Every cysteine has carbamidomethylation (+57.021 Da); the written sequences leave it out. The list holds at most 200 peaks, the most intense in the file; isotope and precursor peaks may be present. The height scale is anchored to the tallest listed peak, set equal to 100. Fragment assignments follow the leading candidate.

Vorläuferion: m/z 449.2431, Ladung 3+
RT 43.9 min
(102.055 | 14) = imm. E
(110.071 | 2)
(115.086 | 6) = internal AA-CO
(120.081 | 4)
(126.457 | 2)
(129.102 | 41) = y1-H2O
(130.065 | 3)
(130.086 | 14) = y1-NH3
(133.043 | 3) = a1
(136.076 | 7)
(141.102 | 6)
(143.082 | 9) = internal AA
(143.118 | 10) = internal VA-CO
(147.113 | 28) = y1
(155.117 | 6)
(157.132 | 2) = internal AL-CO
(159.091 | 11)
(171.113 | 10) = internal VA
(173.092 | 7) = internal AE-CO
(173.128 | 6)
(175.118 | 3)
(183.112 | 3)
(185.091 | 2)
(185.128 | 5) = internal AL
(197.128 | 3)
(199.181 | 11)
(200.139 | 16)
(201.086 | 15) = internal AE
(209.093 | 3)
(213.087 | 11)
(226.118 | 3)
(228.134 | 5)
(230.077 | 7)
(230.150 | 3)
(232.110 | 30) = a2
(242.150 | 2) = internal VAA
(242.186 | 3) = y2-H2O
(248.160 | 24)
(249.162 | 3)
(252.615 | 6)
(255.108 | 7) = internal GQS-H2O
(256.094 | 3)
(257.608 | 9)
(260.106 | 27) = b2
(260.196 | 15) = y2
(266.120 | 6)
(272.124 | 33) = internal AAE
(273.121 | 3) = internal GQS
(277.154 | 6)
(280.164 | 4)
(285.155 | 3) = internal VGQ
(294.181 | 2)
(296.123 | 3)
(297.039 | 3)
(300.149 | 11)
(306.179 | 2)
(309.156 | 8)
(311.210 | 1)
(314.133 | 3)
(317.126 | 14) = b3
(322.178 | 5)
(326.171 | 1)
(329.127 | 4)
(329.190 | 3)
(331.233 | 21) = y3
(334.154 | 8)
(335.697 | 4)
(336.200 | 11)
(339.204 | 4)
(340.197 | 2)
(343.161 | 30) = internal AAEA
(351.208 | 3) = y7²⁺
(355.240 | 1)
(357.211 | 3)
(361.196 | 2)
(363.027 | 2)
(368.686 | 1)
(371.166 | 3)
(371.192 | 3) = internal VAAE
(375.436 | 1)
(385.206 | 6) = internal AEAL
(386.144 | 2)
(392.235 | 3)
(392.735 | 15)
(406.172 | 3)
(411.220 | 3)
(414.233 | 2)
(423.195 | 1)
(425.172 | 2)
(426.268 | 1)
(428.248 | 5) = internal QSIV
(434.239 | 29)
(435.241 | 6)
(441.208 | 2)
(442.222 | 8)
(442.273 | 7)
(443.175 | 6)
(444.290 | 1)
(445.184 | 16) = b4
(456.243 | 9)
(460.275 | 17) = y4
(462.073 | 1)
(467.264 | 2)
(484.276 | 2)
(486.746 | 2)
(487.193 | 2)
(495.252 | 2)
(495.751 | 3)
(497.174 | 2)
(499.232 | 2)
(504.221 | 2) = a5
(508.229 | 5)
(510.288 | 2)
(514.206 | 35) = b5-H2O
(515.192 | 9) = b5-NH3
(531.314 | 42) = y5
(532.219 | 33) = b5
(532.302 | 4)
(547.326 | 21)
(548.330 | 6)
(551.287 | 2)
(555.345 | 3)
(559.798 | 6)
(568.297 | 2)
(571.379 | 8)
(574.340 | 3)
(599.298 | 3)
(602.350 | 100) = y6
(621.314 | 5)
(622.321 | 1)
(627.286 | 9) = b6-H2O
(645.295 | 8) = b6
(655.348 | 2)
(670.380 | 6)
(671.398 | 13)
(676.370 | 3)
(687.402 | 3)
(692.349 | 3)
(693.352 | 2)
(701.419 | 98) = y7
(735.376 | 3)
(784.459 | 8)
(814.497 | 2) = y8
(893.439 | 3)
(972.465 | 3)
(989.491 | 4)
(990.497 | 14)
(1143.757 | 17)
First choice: CVGQSIVAAEALK
Match probability: 0.99
Calculated monoisotopic mass: 1344.7071 Da | Backbone bonds with an ion: 11 of 12 | Taxon: Sordaria macrospora | Residues whose order the peaks leave open: C1-V2

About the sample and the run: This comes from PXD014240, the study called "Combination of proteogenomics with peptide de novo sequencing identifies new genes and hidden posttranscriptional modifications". The sample analysed here came from Sordaria macrospora. Sample details: strain: R19027 (wild type); genotype: wild type; genome: PRJNA391581; material: mycelium; time: 7 days; medium: BMM liquid medium; method: trypsin digestion, pH 8. Digest: trypsin.